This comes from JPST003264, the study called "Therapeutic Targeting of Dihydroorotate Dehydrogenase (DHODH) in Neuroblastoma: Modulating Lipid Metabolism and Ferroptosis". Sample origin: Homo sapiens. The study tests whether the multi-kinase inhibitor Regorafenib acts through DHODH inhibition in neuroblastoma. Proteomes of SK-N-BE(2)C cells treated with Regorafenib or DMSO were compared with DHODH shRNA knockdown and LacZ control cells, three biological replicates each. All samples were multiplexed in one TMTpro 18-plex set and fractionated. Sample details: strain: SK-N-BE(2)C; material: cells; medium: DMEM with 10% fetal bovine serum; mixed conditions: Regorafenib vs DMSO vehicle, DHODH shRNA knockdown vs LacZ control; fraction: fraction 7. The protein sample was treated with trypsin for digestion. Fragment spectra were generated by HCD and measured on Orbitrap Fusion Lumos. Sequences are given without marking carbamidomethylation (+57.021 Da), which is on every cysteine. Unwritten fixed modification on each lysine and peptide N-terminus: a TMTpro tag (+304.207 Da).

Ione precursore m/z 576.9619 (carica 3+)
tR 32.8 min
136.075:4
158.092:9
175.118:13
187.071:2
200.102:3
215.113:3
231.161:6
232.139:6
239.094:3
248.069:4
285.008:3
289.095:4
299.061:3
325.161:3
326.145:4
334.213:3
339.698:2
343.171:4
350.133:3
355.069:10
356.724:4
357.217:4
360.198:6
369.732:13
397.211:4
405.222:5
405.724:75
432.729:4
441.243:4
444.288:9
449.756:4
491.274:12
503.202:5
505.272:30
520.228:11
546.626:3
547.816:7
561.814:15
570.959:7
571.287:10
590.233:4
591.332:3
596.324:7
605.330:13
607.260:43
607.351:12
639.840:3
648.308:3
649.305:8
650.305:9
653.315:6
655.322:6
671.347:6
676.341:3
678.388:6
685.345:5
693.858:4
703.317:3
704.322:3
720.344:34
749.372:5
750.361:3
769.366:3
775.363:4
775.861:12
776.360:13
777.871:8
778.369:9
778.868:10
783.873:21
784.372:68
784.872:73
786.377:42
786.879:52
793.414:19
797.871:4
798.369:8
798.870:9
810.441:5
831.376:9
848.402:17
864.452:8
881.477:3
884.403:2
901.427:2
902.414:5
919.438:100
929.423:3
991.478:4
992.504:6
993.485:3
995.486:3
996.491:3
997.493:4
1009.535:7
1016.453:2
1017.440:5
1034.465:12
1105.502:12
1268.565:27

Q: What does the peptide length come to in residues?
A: Residue count: 12.

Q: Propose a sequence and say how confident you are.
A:
  RYADAQLSCQGR [0.99]

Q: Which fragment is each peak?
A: y1 = 175.118 | y2 = 232.139 | y3 = 360.198 | y4 = 520.228 | y5 = 607.260 | y6 = 720.344 | y7 = 848.402 | y8 = 919.438 | y9 = 1034.465 | y10 = 1105.502 | y11 = 1268.565 | b1^2+ = 231.161 | b4 = 810.441 | b4^2+ = 405.724 | b5 = 881.477 | b5^2+ = 441.243 | b6 = 1009.535 | b6^2+ = 505.272 | b7^2+ = 561.814 | b8^2+ = 605.330 | b9^2+ = 685.345 | b10^2+ = 749.372 | y1-NH3 = 158.092 | y2-NH3 = 215.113 | y3-NH3 = 343.171 | y4-NH3 = 503.202 | y5-NH3 = 590.233 | y6-NH3 = 703.317 | y7-NH3 = 831.376 | y8-H2O = 901.427 | y8-NH3 = 902.414 | y9-H2O = 1016.453 | y9-NH3 = 1017.440 | b2-NH3 = 607.351 | b3-NH3 = 678.388 | b3-NH3^2+ = 339.698 | b4-NH3 = 793.414 | b4-NH3^2+ = 397.211 | b5-NH3 = 864.452 | b5-NH3^2+ = 432.729 | b6-NH3 = 992.504 | b8-H2O^2+ = 596.324 | b9-H2O^2+ = 676.341 | b11-NH3^2+ = 769.366 | precursor-H2O^3+ = 570.959 | precursor-NH3^3+ = 571.287 | AD internal = 187.071 | AQ internal = 200.102 | SC internal = 248.069 | CQ internal = 289.095 | YAD internal = 350.133 | imm(Y) = 136.075

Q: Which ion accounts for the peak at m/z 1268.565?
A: The ion observed at m/z 1268.565 is y11. It represents the last 11 residues (YADAQLSCQGR), charge 1+.

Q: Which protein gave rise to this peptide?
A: Collectin-11 (COLEC11, Q9BWP8), residues 162 to 173.

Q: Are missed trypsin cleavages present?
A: n = 1; after R1.

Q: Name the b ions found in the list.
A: b1, b4, b5, b6, b7, b8, b9 and b10.